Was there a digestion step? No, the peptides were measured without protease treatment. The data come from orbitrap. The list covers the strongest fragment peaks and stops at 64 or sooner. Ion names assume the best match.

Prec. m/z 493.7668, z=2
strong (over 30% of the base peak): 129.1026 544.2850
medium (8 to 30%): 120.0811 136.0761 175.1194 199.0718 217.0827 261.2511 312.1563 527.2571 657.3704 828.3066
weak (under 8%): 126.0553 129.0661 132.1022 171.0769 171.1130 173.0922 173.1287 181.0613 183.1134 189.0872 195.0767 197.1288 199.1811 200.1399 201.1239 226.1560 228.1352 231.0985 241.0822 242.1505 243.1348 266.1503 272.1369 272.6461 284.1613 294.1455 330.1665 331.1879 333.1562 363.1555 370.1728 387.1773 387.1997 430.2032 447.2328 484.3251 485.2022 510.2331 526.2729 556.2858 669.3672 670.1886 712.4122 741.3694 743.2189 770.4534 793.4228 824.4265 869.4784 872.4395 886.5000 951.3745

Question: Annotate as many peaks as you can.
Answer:
175.1194  y1
447.2328  y4
544.2850  y5
272.6461  y5²⁺
657.3704  y6
770.4534  y7
217.0827  b2
330.1665  b3
272.1369  y2-NH3
430.2032  y4-NH3
526.2729  y5-H2O
527.2571  y5-NH3
199.0718  b2-H2O
312.1563  b3-H2O
189.0872  a2
173.1287  internal SL-CO
183.1134  internal SL-H2O
201.1239  internal SL
370.1728  internal PSAN

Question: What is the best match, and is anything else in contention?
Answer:
* ESLIPSANR (99%)